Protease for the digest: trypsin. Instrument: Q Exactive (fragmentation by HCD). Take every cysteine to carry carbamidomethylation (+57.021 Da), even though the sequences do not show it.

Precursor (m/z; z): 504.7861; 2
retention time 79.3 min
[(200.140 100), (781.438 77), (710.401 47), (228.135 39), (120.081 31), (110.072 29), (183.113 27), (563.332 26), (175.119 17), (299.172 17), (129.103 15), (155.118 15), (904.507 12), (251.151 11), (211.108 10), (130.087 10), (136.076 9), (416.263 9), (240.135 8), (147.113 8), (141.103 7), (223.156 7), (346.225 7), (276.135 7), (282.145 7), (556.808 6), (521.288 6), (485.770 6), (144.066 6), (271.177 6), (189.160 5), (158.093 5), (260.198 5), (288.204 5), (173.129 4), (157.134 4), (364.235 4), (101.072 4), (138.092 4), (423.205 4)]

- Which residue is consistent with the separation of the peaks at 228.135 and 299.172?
  Delta = 71.037; match: alanine (A) (residue mass 71.037).

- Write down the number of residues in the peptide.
  The peptide has 8 residues.

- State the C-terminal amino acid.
  It is arginine (R).

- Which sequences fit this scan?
    NLAFFQLR: 99%

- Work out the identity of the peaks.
  175.12: y1
288.20: y2
416.26: y3
563.33: y4
710.40: y5
781.44: y6
228.14: b2
299.17: b3
158.09: y1-NH3
211.11: b2-NH3
282.15: b3-NH3
200.14: a2
271.18: a3
276.14: internal FQ
423.21: internal FFQ
101.07: imm. Q
120.08: imm. F

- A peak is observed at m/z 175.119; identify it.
  m/z 175.119 is assigned as y1, that is, the last residue (R), charge 1+.

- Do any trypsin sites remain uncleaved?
  There are none.

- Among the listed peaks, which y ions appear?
  y1, y2, y3, y4, y5 and y6.

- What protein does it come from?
  Inhibitor of nuclear factor kappa-B kinase subunit beta (IKBKB, O14920), residues 420 to 427.